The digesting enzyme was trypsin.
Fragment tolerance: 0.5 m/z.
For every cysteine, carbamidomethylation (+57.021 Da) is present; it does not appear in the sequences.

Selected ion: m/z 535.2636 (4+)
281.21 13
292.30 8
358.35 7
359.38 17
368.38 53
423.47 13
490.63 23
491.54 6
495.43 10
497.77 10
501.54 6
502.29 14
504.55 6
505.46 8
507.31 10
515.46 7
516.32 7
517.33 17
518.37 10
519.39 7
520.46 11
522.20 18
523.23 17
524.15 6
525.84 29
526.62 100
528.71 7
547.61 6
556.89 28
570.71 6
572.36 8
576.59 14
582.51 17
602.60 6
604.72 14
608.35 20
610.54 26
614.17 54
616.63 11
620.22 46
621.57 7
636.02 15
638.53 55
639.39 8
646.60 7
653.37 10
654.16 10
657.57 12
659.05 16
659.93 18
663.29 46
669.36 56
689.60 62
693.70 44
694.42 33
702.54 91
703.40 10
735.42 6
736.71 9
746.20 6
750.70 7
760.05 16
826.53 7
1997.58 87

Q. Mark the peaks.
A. 281.21 -> y2; 556.89 -> y9++; 638.53 -> y10++; 702.54 -> y11++; 760.05 -> y12++; 507.31 -> y12+++; 616.63 -> y15+++; 659.05 -> y16+++; 292.30 -> b2; 735.42 -> b6; 368.38 -> b6++; 582.51 -> b14+++; 669.36 -> b16+++; 750.70 -> y12-H2O++; 502.29 -> b4-NH3; 359.38 -> b6-H2O++; 620.22 -> b5 or b15+++

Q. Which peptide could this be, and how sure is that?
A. YKLNTDQYPLHFHSLFD (almost certain)

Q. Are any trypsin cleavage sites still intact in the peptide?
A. Missed sites: 1, after K2.

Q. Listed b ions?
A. b2, b6, b14 and b16.

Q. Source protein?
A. NADH dehydrogenase [ubiquinone] 1 alpha subcomplex subunit 8 (CGI_10012428, K1RNS1), residues 120 to 136.